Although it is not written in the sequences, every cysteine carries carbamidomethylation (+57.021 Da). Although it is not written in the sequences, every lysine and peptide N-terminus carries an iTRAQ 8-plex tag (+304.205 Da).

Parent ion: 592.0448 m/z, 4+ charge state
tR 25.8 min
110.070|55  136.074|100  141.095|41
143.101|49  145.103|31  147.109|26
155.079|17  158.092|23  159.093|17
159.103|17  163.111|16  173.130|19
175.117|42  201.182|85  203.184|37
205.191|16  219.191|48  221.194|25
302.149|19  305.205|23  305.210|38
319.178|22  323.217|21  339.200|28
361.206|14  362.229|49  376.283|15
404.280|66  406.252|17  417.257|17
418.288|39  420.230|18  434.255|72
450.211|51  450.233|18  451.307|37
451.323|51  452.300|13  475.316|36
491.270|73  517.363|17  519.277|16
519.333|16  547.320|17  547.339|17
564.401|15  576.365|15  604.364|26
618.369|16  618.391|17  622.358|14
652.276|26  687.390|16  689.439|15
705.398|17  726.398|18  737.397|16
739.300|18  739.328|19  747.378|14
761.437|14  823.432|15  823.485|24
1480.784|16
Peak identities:
ion	m/z
y1	175.117
y3	319.178
y4	450.211
y6	652.276
y7	739.300
b1	434.255
b2	491.270
b3	604.364
b4	705.398
y1-NH3	158.092
y3-NH3	302.149
b4-H2O	687.390
a3	576.365
tag ion	305.210
Sequence: EGLTVFRDQEFSSDMGSR
Certainty: good, 90%
Mods: only the fixed ones | Molecular formula: C93[13C]7H157N28[15N]O35S | Precursor mass error: +7.5 ppm | Share of listed intensity explained: 25% | Backbone bonds with an ion: 9 of 17 | Observed mass: 2364.150 Da

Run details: This one is from Arachis hypogaea. Proteins were proteolysed with trypsin. The spectra were recorded on TripleTOF 5600.